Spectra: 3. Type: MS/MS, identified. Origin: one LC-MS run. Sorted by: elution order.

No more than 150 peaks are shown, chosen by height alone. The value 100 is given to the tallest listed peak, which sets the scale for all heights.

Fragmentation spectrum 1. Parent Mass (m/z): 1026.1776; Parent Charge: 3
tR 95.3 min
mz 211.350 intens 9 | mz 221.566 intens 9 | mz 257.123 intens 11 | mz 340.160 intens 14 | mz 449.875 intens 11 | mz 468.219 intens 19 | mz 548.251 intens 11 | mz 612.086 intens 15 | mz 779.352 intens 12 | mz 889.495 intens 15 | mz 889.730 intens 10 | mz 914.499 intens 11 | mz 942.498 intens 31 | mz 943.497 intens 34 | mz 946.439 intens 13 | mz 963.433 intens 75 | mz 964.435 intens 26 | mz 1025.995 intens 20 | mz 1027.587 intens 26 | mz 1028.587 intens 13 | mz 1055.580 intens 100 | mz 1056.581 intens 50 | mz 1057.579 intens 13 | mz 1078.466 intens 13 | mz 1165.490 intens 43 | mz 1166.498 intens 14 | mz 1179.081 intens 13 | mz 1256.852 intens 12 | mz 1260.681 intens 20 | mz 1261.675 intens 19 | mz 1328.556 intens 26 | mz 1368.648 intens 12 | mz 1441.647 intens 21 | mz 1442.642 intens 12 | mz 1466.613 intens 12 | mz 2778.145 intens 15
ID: NTSRLEQILPNQQLLYSDPSQSDSNTK
Match confidence: 0.90
Explained intensity: 72%
Source protein: F-BAR domain only protein 2 (FCHO2, A0A671W295)
Neutral mass: 3075.511 Da
Peaks accounted for: {"257.123": "QQ internal", "340.160": "PNQ internal", "468.219": "PNQQ internal", "779.352": "y(7)", "914.499": "a(8)", "942.498": "b(8)", "943.497": "b(8) 13C", "963.433": "y(9)", "964.435": "y(9) 13C", "1027.587": "a(9)", "1028.587": "a(9) 13C", "1055.580": "b(9)", "1056.581": "b(9) 13C", "1057.579": "b(9) 13C2", "1078.466": "y(10)", "1165.490": "y(11)", "1166.498": "y(11) 13C", "1328.556": "y(12)", "1441.647": "y(13)", "1442.642": "y(13) 13C"}

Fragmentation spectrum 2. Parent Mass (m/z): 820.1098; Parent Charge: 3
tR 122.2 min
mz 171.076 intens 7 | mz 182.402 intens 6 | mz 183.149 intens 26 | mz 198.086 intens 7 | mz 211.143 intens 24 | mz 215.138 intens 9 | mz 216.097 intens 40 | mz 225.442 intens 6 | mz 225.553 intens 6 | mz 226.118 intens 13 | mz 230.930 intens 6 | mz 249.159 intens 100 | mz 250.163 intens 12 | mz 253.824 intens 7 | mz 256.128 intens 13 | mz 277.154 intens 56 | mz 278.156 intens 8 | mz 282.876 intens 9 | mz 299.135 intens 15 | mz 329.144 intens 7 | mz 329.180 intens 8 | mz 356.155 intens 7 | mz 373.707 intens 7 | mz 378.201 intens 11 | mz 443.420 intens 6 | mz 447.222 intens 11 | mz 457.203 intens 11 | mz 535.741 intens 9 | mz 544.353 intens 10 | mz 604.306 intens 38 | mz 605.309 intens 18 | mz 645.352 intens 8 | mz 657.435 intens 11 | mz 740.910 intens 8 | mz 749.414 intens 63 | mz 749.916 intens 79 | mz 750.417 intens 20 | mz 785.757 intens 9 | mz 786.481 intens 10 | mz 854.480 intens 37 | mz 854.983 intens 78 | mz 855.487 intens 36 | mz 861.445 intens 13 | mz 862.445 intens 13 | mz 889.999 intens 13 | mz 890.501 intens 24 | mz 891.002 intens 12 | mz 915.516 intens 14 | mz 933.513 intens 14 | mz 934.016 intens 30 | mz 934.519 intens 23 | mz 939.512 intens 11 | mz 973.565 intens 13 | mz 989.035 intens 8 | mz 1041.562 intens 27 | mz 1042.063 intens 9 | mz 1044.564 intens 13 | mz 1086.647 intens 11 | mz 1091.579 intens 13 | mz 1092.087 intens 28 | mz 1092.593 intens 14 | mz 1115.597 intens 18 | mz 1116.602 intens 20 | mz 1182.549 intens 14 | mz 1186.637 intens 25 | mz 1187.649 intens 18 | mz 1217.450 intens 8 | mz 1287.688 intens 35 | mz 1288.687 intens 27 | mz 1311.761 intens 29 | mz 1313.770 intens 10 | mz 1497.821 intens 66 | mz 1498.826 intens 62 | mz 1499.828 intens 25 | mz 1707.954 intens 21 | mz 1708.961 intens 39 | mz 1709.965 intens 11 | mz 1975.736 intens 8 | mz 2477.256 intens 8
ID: YLTSQSAPLPLTAAEEELRQIK
Match confidence: 0.99
Explained intensity: 69%
Source protein: Twinfilin-1 (TWF1, A0A671YCK4)
Neutral mass: 2457.308 Da
Peaks accounted for: {"183.149": "PL-CO internal", "198.086": "SQ-H2O internal", "211.143": "PL internal", "215.138": "LT internal", "216.097": "SQ internal", "249.159": "a(2)", "250.163": "a(2) 13C", "256.128": "SAP internal", "277.154": "b(2)", "278.156": "b(2) 13C", "378.201": "b(3)", "447.222": "b(4)-H2O", "544.353": "y(4)", "657.435": "y(5)", "749.414": "y(13)²⁺", "749.916": "y(13)²⁺ 13C", "750.417": "y(13)²⁺ 13C2", "786.481": "y(6)", "854.480": "y(15)²⁺", "889.999": "y(16)²⁺", "890.501": "y(16)²⁺ 13C", "891.002": "y(16)²⁺ 13C2", "915.516": "y(7)", "933.513": "y(17)²⁺", "934.016": "y(17)²⁺ 13C", "934.519": "y(17)²⁺ 13C2", "989.035": "y(18)-NH3²⁺", "1044.564": "y(8)", "1091.579": "y(20)²⁺", "1092.087": "y(20)²⁺ 13C", "1092.593": "y(20)²⁺ 13C2", "1115.597": "y(9)", "1116.602": "y(9) 13C", "1186.637": "y(10)", "1187.649": "y(10) 13C", "1287.688": "y(11)", "1288.687": "y(11) 13C", "1497.821": "y(13)", "1498.826": "y(13) 13C", "1499.828": "y(13) 13C2", "1707.954": "y(15)", "1708.961": "y(15) 13C", "1709.965": "y(15) 13C2"}

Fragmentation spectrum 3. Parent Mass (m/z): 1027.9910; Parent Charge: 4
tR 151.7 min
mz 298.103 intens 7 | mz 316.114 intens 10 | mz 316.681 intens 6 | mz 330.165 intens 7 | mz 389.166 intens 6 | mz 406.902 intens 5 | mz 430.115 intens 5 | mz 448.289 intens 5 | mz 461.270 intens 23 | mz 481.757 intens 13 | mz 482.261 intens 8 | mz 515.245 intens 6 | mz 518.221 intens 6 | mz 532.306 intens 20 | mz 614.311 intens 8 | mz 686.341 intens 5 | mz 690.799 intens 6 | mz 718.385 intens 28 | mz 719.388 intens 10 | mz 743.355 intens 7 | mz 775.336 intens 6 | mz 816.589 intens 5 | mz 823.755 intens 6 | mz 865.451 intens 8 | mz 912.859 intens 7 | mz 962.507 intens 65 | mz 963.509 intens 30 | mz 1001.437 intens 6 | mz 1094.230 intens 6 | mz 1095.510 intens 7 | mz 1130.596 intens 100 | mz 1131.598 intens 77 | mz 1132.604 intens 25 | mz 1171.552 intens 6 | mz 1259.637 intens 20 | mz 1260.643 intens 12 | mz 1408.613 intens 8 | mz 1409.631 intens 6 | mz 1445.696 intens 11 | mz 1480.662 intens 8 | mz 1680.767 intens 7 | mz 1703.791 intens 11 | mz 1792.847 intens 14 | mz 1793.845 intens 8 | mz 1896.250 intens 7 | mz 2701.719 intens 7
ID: GQTGEEMDAARYVASLLGGAVTEVEEGEEPAPFWASLGGK
Match confidence: 0.90
Explained intensity: 79%
Source protein: Scinderin like a (scinla, A0A671V506)
Neutral mass: 4107.935 Da
Peaks accounted for: {"298.103": "GEE-H2O internal", "316.114": "GEE internal", "330.165": "VTE internal", "461.270": "y(5)", "481.757": "y(9)²⁺", "482.261": "y(9)²⁺ 13C", "532.306": "y(6)", "718.385": "y(7)", "719.388": "y(7) 13C", "775.336": "b(15)-NH3²⁺", "865.451": "y(8)", "962.507": "y(9)", "963.509": "y(9) 13C", "1130.596": "y(11)", "1131.598": "y(11) 13C", "1132.604": "y(11) 13C2", "1259.637": "y(12)", "1260.643": "y(12) 13C", "1408.613": "b(13)", "1445.696": "y(14)", "1703.791": "y(16)", "1792.847": "b(17)", "1793.845": "b(17) 13C"}

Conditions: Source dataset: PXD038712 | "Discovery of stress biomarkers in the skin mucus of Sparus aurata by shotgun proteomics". Derived from Sparus aurata. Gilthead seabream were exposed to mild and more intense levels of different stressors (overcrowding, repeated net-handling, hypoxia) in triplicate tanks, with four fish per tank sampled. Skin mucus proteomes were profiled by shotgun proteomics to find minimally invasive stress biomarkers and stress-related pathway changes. Sample conditions: material: skin mucus; treatment: hypoxia. Cleavage enzyme: trypsin. Instrument = Q Exactive.